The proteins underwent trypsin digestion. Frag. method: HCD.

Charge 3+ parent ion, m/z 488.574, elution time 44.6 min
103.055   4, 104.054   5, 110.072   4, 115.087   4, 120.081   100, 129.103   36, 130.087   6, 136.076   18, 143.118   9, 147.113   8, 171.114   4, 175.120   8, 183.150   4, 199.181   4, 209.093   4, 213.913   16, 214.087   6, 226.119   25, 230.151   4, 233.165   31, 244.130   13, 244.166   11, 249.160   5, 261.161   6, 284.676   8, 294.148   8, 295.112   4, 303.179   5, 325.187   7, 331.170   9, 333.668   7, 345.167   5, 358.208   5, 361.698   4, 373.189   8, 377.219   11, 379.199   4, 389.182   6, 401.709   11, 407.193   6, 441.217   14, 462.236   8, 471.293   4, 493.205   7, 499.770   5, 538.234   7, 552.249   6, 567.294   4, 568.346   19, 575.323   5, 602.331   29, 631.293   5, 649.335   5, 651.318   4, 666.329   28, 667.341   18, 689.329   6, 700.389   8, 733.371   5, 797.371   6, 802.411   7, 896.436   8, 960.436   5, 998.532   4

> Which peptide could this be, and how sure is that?
- FLDKYMPQFM[+15.9949]K: confident

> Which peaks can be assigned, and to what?
147.113	y1
294.148	y2
441.217	y3
666.329	y5
333.668	y5(2+)
797.371	y6
960.436	y7
261.161	b2
667.341	b5
129.103	y1-18
130.087	y1-17
230.151	y2-64
377.219	y3-64
552.249	y4-17
602.331	y5-64
733.371	y6-64
896.436	y7-64
244.130	b4-17(2+)
649.335	b5-18
233.165	a2
226.119	internal PQ
295.112	internal YM
373.189	internal PQF
407.193	internal DKY
538.234	internal DKYM
104.054	imm M
120.081	imm F
136.076	imm Y

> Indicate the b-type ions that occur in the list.
b2 and b5.

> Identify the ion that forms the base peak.
What appears at m/z 120.081 is imm F, namely the immonium ion of phenylalanine.

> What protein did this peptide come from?
Oligoribonuclease, mitochondrial (REXO2, Q9Y3B8, Homo sapiens), residues 150 to 160.